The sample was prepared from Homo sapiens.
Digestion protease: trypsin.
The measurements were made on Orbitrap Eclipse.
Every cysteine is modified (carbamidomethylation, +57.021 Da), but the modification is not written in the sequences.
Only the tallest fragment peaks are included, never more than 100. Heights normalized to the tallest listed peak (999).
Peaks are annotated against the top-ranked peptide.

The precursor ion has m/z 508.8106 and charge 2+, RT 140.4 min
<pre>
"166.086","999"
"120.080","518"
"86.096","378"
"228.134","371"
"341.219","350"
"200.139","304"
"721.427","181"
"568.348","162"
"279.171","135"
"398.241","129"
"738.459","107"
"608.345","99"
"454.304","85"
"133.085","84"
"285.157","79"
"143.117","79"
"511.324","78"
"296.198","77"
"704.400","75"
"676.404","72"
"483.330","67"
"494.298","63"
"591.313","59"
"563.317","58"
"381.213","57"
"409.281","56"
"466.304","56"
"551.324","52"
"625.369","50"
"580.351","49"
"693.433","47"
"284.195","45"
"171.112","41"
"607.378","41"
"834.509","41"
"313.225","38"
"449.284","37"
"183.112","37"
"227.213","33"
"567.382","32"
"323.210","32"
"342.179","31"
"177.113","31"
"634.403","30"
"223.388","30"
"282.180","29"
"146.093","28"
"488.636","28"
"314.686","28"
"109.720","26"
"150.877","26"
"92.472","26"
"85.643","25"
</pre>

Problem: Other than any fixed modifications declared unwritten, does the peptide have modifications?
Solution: No reportable modification.

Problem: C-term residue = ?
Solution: F, that is, phenylalanine.

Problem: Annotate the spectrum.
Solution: 166.086 is y1 +F, 279.171 is y2 +L, 449.284 is y4 +LG, 563.317 is y5 +N, 676.404 is y6 +L, 228.134 is b2 +NL, 341.219 is b3 +I, 454.304 is b4 +L, 568.348 is b5 +N, 738.459 is b7 +LG, 323.210 is b3-H2O, 551.324 is b5-NH3, 721.427 is b7-NH3, 834.509 is b8-NH3, 200.139 is a2, 313.225 is a3, 143.117 is internal-LG-CO, 171.112 is internal-LG, 284.195 is internal-LGL, 285.157 is internal-NLG, 398.241 is internal-LNLG, 86.096 is immonium L/I, 120.080 is immonium F

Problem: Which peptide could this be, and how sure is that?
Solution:
* NLILNLGLF [0.98]

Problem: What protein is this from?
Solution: Mitochondrial import receptor subunit TOM6 homolog (TOMM6, Q96B49), residues 44 to 52.